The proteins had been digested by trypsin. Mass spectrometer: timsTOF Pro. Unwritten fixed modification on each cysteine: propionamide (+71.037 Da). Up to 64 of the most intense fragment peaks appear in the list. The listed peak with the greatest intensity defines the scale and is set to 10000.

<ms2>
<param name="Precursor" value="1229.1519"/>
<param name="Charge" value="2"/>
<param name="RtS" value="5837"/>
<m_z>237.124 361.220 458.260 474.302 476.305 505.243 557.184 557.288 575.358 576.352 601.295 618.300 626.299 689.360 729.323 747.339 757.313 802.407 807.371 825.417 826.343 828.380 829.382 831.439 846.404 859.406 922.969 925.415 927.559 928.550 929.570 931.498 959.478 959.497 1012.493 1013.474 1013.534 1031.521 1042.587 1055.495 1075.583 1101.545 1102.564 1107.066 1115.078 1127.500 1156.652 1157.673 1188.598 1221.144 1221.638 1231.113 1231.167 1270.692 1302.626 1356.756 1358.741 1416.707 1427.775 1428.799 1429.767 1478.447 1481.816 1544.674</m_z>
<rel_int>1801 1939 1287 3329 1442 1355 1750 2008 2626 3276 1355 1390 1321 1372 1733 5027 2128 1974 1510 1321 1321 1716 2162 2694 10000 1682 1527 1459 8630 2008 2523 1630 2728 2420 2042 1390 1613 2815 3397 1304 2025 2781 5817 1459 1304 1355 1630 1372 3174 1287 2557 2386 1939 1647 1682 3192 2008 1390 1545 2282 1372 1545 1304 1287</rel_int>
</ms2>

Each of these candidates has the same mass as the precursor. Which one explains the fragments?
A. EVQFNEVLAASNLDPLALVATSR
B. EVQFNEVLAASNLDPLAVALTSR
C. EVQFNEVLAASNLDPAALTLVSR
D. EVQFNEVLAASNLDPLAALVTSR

The answer is C, EVQFNEVLAASNLDPAALTLVSR.

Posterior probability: 99%
Ions assigned: y3 (361.220) | y4 (474.302) | y5 (575.358) | y9 (927.559) | y10 (1042.587) | y13 (1356.756) | y14 (1427.775) | y21(2+) (1115.078) | b5 (618.300) | b6 (747.339) | b7 (846.404) | b8 (959.478) | b10 (1101.545) | b11 (1188.598) | b12 (1302.626) | y15-17 (1481.816) | b6-18 (729.323) | b7-18 (828.380) | b7-17 (829.382) | b9-18 (1012.493) | b9-17 (1013.474)